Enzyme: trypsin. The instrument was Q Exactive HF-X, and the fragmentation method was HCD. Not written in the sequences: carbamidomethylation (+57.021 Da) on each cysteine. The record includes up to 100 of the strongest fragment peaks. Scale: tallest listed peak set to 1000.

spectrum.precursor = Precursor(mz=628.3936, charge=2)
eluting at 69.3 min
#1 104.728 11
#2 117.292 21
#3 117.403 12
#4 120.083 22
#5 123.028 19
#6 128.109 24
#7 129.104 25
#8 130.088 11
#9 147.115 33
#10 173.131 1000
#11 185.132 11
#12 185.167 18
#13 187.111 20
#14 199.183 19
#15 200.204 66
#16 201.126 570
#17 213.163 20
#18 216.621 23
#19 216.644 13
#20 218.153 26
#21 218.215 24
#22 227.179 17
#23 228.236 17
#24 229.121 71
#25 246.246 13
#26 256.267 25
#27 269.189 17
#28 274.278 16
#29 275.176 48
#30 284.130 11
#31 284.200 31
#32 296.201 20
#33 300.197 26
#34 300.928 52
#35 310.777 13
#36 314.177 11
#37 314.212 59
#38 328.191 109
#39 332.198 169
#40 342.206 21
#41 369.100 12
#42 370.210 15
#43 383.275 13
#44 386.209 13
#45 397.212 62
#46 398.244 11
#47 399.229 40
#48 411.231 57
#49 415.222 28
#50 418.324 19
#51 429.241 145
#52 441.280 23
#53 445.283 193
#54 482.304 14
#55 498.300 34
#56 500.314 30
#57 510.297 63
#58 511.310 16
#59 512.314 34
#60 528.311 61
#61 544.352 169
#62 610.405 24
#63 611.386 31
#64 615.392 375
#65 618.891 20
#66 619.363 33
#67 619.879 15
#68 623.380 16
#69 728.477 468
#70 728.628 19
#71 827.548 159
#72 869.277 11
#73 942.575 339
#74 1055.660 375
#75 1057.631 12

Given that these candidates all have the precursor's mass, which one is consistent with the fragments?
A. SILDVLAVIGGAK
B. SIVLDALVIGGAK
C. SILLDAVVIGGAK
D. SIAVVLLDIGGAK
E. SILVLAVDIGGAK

SILDVLAVIGGAK, listed as A.

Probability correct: 99%
Marked peaks: 129.104 (y1-H2O+); 130.088 (y1-NH3+); 147.115 (y1+); 173.131 (a2+); 185.132 (int. LA); 185.167 (int. VL-CO); 199.183 (int. IL-CO); 201.126 (b2+); 213.163 (int. VL); 218.153 (y2+); 227.179 (int. IL); 229.121 (int. LD); 275.176 (y3+); 284.200 (int. VLA); 296.201 (b3-H2O+); 314.212 (b3+); 328.191 (int. LDV); 332.198 (y4+); 342.206 (int. ILD); 399.229 (int. DVLA); 411.231 (b4-H2O+); 429.241 (b4+); 441.280 (int. ILDV); 445.283 (y5+); 500.314 (a5+); 510.297 (b5-H2O+); 528.311 (b5+); 544.352 (y6+); 615.392 (y7+); 619.879 (p-NH3++); 623.380 (b6-H2O+); 728.477 (y8+); 827.548 (y9+); 942.575 (y10+); 1055.660 (y11+)